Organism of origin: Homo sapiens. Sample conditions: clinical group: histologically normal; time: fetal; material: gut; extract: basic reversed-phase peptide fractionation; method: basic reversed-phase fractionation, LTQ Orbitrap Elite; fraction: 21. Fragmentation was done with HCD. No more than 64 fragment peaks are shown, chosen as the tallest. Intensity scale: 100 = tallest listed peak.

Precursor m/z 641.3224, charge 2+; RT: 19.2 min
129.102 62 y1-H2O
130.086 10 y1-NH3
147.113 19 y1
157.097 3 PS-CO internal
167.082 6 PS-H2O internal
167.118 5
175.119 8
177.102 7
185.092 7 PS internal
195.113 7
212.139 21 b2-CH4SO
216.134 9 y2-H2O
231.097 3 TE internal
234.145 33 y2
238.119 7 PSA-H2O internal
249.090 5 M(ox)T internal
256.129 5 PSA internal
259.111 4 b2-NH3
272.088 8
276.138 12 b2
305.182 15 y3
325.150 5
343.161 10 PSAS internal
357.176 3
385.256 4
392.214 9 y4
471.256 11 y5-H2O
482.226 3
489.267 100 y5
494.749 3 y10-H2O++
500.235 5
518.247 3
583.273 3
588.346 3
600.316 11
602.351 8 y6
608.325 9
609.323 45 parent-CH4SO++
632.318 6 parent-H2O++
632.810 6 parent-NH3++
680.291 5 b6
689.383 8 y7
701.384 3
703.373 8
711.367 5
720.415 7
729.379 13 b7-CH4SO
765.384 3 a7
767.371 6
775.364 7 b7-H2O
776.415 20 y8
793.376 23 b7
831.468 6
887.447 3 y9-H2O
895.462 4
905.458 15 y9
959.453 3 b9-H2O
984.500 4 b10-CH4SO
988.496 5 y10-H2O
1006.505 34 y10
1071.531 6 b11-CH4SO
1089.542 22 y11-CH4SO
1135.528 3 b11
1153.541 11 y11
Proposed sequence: KM(ox)TESSLPSASK
Match confidence: 0.99
Mods: oxidation on M2; Calculated monoisotopic mass: 1280.6282 Da; Intensity explained: 83%; Organism: Homo sapiens; Observed mass: 1280.630 Da; Order taken from the database: none